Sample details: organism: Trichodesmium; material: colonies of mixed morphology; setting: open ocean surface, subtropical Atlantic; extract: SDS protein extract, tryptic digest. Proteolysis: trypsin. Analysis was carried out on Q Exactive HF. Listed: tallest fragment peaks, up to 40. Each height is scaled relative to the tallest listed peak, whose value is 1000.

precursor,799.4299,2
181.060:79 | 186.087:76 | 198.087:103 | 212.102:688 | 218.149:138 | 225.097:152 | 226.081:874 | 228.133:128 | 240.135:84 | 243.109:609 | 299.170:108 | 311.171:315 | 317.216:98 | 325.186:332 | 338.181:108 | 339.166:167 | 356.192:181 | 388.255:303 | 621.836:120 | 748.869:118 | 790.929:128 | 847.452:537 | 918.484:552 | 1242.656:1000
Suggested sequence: [Carbamidomethyl]-QGLPNLAGSSIDAVAK, uncertain
Observed mass: 1596.845 Da
Ions assigned: 186.087 [b1] | 212.102 [PN internal] | 218.149 [y2] | 225.097 [b2-H2O] | 226.081 [b2-NH3] | 228.133 [NL internal] | 243.109 [b2] | 299.170 [NLA internal] | 317.216 [y3] | 325.186 [LPN internal] | 338.181 [b3-H2O] | 339.166 [b3-NH3] | 356.192 [b3] | 388.255 [y4] | 621.836 [y13++] | 847.452 [y9] | 918.484 [y10] | 1242.656 [y13]